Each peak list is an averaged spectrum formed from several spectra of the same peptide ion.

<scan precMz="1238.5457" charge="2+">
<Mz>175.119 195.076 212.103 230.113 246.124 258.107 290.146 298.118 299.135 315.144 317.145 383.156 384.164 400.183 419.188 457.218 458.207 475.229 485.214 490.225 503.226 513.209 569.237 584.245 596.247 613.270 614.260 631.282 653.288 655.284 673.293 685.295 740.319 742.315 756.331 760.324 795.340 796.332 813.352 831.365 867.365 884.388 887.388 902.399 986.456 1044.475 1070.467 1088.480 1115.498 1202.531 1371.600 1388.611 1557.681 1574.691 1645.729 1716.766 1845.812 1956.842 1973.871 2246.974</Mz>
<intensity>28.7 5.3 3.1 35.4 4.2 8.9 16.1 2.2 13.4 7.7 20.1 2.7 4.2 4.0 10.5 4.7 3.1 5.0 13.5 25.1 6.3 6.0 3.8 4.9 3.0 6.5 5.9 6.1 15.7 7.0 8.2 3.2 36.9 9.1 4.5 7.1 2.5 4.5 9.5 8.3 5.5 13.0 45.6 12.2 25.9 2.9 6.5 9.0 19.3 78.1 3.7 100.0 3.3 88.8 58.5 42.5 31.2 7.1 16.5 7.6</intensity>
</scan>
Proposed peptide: TQSWQEAAWWSEVFSYAEDR
Match probability: 99%
Alternatives: none found
Mods: none
Molecular formula: C113H150N28O36
Calculated monoisotopic mass: 2475.0768 Da
Source protein: Malate synthase A (aceB, P08997)
Residues: 216-235
Order not shown by the fragments: T1-Q2
Fragment assignments:
175.119,y1+
212.103,b2-H2O+
230.113,b2+
258.107,internal-QE
290.146,y2+
299.135,b3-H2O+
315.144,internal-WQ
317.145,b3+
400.183,internal-QEAA
419.188,y3+
458.207,internal-EAAW
475.229,a4+
485.214,b4-H2O+
490.225,y4+
503.226,b4+
613.270,b5-H2O+
614.260,b5-NH3+
631.282,b5+
653.288,y5+
740.319,y6+
742.315,b6-H2O+
760.324,b6+
813.352,b7-H2O+
831.365,b7+
884.388,b8-H2O+
887.388,y7+
902.399,b8+
986.456,y8+
1070.467,b9-H2O+
1088.480,b9+
1115.498,y9+
1202.531,y10+
1388.611,y11+
1574.691,y12+
1645.729,y13+
1716.766,y14+
1845.812,y15+
1956.842,y16-NH3+
1973.871,y16+
2246.974,y18+

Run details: Biological source: Escherichia coli. Precursor fragmentation: HCD.